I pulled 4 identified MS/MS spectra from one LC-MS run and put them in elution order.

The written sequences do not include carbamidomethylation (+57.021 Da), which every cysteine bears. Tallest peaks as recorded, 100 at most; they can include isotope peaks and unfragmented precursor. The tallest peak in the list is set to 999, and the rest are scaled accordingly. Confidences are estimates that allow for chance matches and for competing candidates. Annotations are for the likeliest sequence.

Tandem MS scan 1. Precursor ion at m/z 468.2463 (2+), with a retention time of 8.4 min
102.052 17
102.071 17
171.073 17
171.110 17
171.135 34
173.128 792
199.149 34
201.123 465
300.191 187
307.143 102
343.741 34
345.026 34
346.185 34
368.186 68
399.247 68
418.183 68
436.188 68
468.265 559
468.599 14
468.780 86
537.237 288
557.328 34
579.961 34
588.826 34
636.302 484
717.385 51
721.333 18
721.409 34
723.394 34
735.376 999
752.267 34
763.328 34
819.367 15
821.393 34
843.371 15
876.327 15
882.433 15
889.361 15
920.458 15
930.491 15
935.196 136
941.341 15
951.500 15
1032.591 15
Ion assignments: {"307.143": "y2 +CK", "436.188": "y3 +E", "537.237": "y4 +T", "636.302": "y5 +V", "735.376": "y6 +V", "368.186": "y6^2", "201.123": "b2 +SI", "300.191": "b3 +V", "418.183": "y3-H2O", "173.128": "a2"}
Best hit: SIVVTECK
Probability correct: 0.99
Calculated mass: 934.4794 Da
Precursor error: -1.4 ppm
Bonds covered: 5 of 7

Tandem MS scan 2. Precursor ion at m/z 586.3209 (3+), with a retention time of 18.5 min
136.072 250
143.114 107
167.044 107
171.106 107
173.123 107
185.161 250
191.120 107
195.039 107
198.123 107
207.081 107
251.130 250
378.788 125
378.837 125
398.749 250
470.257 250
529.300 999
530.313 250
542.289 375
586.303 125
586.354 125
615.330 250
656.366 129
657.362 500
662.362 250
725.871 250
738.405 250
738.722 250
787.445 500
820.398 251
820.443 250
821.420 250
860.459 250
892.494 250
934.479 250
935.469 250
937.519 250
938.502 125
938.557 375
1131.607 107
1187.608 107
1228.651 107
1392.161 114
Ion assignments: {"529.300": "y5", "657.362": "y6 +Q", "820.443": "y7 +Y", "934.479": "y8 +N", "937.519": "b8", "1228.651": "b10 +YQ", "542.289": "b9-NH3^2"}
Best hit: KFHISPINYQGPISR
Probability correct: 0.90
Calculated mass: 1755.9420 Da
Precursor error: -0.7 ppm
Bonds covered: 4 of 14

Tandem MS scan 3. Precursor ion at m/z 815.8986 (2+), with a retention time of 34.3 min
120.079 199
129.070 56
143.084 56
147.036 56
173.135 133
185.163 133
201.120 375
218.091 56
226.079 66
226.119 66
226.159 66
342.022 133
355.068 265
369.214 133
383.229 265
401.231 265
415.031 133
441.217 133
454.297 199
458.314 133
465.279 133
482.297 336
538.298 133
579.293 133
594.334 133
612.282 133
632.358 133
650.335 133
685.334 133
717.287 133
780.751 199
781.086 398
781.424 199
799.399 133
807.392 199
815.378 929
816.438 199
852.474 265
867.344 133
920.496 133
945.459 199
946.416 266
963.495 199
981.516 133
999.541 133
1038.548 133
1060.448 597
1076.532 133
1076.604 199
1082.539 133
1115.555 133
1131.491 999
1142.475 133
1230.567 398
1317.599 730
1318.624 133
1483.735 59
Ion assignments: {"946.416": "y8", "1060.448": "y9 +N", "1131.491": "y10 +A", "1230.567": "y11 +V", "1317.599": "y12 +S", "201.120": "b2 +SI", "383.229": "b4-H2O", "482.297": "b5-H2O", "799.399": "b8-NH3", "807.392": "precursor-NH3^2", "120.079": "imm(F)"}
Best hit: SIISVANMGFFSSDR
Probability correct: 0.90
Calculated mass: 1629.7821 Da
Precursor error: +0.3 ppm
Bonds covered: 6 of 14

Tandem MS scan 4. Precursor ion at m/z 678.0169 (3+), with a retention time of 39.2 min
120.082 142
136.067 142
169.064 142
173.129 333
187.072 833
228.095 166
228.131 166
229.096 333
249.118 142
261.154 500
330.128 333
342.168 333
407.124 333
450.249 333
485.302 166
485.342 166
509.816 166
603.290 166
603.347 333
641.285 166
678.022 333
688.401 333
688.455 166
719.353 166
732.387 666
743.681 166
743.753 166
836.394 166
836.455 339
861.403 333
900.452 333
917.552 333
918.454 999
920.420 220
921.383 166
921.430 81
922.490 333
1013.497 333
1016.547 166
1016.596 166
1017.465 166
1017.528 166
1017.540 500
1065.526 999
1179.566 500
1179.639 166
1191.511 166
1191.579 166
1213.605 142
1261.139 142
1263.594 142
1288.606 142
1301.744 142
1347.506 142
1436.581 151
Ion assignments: {"603.347": "y6", "732.387": "y7 +E", "918.454": "y9 +GE", "1065.526": "y10 +F", "1179.566": "y11 +N", "229.096": "b2 +NN", "900.452": "y9-H2O", "836.455": "b8-NH3", "678.022": "precursor^3", "330.128": "internal EEA", "120.082": "imm(F)"}
Best hit: NNIAIDVINFGEEAVNTAK
Probability correct: 0.90
Calculated mass: 2031.0273 Da
Precursor error: +0.8 ppm
Bonds covered: 6 of 18

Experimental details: Conditions of this sample: organism: Schwanniomyces etchellsii; strain: CECT 11406; material: yeast cells. Enzymatic digestion was performed using trypsin. Run on TripleTOF 6600+.